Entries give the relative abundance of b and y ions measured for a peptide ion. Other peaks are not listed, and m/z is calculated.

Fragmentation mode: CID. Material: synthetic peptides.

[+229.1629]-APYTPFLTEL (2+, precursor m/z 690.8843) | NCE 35
261.145	13	y2
301.207	20	b1
362.192	27	y3
475.276	13	y4
561.323	47	b3
662.371	100	b4
719.397	67	y6
820.445	13	y7
906.492	33	b6
1019.576	80	b7
1080.561	13	y9
1120.624	60	b8

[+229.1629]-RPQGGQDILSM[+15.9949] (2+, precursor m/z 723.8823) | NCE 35
253.085	5	y2
386.271	16	b1
484.759	100	b7²⁺
541.301	21	b8²⁺
597.843	79	b9²⁺
641.359	37	b10²⁺
968.511	26	b7
1061.493	11	y10
1081.595	11	b8
1194.679	16	b9

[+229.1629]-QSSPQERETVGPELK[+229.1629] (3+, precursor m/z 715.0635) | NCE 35
358.229	15	b1
376.276	33	y1
386.742	3	y5²⁺
445.261	10	b2
486.800	5	y7²⁺
489.360	46	y2
521.778	18	b7²⁺
532.293	25	b3
551.321	2	y8²⁺
586.299	18	b8²⁺
618.402	10	y3
629.346	41	b4
636.823	11	b9²⁺
686.357	18	b10²⁺
693.893	100	y10²⁺
757.404	16	b5
763.394	5	b12²⁺
772.477	64	y5
806.449	26	y12²⁺
827.915	61	b13²⁺
849.965	18	y13²⁺
871.545	18	y6
884.457	23	b14²⁺
886.447	26	b6
893.481	79	y14²⁺
972.593	16	y7
1101.635	11	y8
1257.736	2	y9
1272.638	3	b9
1371.707	5	b10
1428.728	3	b11
1611.890	2	y12

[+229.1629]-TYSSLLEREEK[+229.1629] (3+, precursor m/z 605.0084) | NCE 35
188.642	2	y1²⁺
331.218	15	b1
376.276	58	y1
395.735	75	y4²⁺
460.256	8	y5²⁺
494.281	12	b2
505.318	58	y2
516.798	8	y6²⁺
573.340	18	y7²⁺
581.313	15	b3
590.332	100	b8²⁺
616.856	27	y8²⁺
634.361	75	y3
654.854	25	b9²⁺
660.372	27	y9²⁺
668.345	40	b4
719.375	58	b10²⁺
741.904	75	y10²⁺
781.429	75	b5
790.462	5	y4
894.513	40	b6
1023.556	38	b7

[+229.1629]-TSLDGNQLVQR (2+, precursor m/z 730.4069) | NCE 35
303.178	4	y2
331.218	6	b1
402.246	2	y3
418.250	7	b2
515.330	3	y4
531.334	9	b3
643.389	3	y5
646.361	85	b4
703.382	3	b5
757.432	1	y6
814.453	100	y7
817.425	5	b6
929.480	13	y8
945.484	14	b7
1042.564	6	y9
1058.568	12	b8
1129.596	16	y10
1157.636	11	b9
1285.695	9	b10

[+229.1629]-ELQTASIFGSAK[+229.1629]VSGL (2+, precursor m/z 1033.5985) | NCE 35
359.213	26	b1
472.297	26	b2
600.355	47	b3
683.401	11	y12²⁺
701.403	35	b4
732.482	22	y5
733.924	7	y13²⁺
772.440	47	b5
797.954	3	y14²⁺
803.519	18	y6
846.490	100	b12²⁺
854.496	2	y15²⁺
859.472	57	b6
890.551	19	y7
896.024	69	b13²⁺
939.540	42	b14²⁺
947.572	68	y8
968.051	25	b15²⁺
972.556	37	b7
1094.641	100	y9
1119.625	43	b8
1176.646	14	b9
1207.725	28	y10
1263.678	11	b10
1294.757	59	y11
1334.715	9	b11
1365.794	33	y12
1466.842	35	y13
1594.900	18	y14
1707.984	13	y15

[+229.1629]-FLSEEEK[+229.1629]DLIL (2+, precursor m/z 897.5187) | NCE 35
377.239	5	b1
490.323	4	b2
577.355	2	b3
661.374	7	b7²⁺
706.397	4	b4
718.887	98	b8²⁺
775.429	70	b9²⁺
830.555	5	y5
831.971	100	b10²⁺
835.440	5	b5
959.597	3	y6
964.482	5	b6
1088.640	3	y7
1217.683	2	y8
1304.715	6	y9
1417.799	4	y10

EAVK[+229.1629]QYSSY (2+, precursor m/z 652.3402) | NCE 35
201.087	2	b2
269.113	28	y2
300.155	3	b3
329.210	1	b4²⁺
356.145	21	y3
393.240	1	b5²⁺
474.771	29	b6²⁺
502.766	5	y6²⁺
518.287	44	b7²⁺
519.209	29	y4
552.300	45	y7²⁺
561.803	100	b8²⁺
587.819	3	y8²⁺
657.413	9	b4
785.472	30	b5
948.535	44	b6
1004.525	20	y6
1035.567	17	b7
1103.593	2	y7

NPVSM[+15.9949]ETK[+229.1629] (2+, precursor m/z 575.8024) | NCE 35
212.103	12	b2
311.171	38	b3
376.276	42	y1
377.204	17	y4²⁺
398.203	12	b4
420.720	11	y5²⁺
470.255	18	y6²⁺
477.323	53	y2
518.781	72	y7²⁺
545.239	19	b5
606.366	37	y3
674.281	20	b6
753.401	29	y4
775.329	14	b7
840.433	100	y5
939.502	8	y6
1036.555	1	y7

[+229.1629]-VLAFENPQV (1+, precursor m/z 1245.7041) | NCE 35
442.323	7	b2
513.360	13	b3
660.428	16	b4
733.352	1	y6
789.471	39	b5
903.514	100	b6
917.473	4	y8
1000.567	8	b7
1128.625	22	b8

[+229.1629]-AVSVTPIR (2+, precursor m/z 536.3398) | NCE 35
175.119	28	y1
301.207	30	b1
385.256	14	y3
386.240	2	y7²⁺
400.276	28	b2
486.303	10	y4
487.308	22	b3
585.372	10	y5
586.376	33	b4
672.404	42	y6
687.424	100	b5
771.472	41	y7
784.477	3	b6
897.561	50	b7